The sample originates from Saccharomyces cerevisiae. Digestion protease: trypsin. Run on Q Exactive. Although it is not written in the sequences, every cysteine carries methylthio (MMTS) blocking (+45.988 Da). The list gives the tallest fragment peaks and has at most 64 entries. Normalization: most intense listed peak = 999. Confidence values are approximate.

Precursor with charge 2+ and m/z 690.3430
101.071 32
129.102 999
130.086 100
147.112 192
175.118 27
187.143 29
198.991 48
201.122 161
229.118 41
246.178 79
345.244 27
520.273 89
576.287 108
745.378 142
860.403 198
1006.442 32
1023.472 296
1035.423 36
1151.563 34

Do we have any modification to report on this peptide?
No.

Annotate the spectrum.
147.112 = y1+ +K, 246.178 = y2+ +V, 345.244 = y3+ +V, 745.378 = y7+, 860.403 = y8+ +D, 1023.472 = y9+ +Y, 1151.563 = y10+ +K, 576.287 = y10++, 229.118 = b2+ +DL, 520.273 = b4+ +KY, 1035.423 = b9+, 129.102 = y1-H2O+, 130.086 = y1-NH3+, 1006.442 = y9-NH3+, 201.122 = a2+

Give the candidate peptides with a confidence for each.
1. DLKYDGNNDVVK 99%

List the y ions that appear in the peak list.
y1, y2, y3, y7, y8, y9 and y10.

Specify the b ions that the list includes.
b2, b4 and b9.

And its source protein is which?
AP-3 complex subunit delta (APL5, Q08951), residues 131 to 142.

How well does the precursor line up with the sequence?
The error is -1.0 ppm relative to the theoretical m/z of 690.3437.